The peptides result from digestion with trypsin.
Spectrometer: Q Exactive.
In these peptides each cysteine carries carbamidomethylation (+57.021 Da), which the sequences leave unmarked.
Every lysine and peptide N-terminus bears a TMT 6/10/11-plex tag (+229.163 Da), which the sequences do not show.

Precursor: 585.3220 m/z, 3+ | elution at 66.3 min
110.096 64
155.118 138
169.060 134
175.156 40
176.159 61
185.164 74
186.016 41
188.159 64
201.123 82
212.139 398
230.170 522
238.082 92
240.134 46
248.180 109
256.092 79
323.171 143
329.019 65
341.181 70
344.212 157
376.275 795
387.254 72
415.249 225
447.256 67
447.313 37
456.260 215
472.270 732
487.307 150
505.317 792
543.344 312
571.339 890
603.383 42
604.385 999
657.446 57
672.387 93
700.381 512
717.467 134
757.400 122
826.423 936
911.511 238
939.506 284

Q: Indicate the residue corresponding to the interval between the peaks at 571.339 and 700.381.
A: Between the peaks lies a gap of 129.042, matching glutamate (E), for which the residue mass is 129.043.

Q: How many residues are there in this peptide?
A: 12 residues in total.

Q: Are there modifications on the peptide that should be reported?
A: Yes. Modification(s): phosphorylation on S7.

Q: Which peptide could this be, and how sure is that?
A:
#1 NAGVEGS(ph)LIVEK | near certain

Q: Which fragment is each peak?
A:
ion	m/z
y1	376.275
y2	505.317
y3	604.385
y4	717.467
b1	344.212
b2	415.249
b3	472.270
b4	571.339
b5	700.381
b6	757.400
y2-H2O	487.307
b7-H3PO4	826.423
b8-H3PO4	939.506
a2	387.254
a4	543.344
a5	672.387
whole tag	230.170